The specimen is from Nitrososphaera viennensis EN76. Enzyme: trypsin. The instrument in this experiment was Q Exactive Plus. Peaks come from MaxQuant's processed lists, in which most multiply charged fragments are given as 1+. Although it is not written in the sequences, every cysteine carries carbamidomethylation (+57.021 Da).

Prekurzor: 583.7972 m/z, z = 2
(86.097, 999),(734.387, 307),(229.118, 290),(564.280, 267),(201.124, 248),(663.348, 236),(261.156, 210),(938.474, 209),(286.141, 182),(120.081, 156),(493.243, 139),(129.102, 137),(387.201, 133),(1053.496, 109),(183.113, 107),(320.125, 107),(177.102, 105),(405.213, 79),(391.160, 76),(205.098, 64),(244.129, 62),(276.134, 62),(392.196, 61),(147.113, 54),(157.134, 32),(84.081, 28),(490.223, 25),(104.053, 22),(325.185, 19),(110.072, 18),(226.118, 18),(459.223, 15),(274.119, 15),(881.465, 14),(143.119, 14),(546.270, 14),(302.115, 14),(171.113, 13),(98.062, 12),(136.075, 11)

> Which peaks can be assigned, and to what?
y1 +K = 147.113, y2 +N = 261.156, y3 +M = 392.196, y4 +T = 493.243, y5 +A = 564.280, y6 +V = 663.348, y7 +A = 734.387, y9 +GF = 938.474, y10 +D = 1053.496, b2 +LD = 229.118, b3 +G = 286.141, y1-H2O = 129.102, y2-NH3 = 244.129, y5-H2O = 546.270, a2 = 201.124, int. AV-CO = 143.119, int. AV = 171.113, int. GF-CO = 177.102, int. GF = 205.098, int. GFA = 276.134, int. DGF = 320.125, int. DGFA = 391.160, immonium K-NH3 = 84.081, immonium L/I = 86.097, immonium M = 104.053, immonium F = 120.081

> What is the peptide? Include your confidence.
LDGFAVATMNK, 99%

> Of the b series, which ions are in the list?
b2 and b3.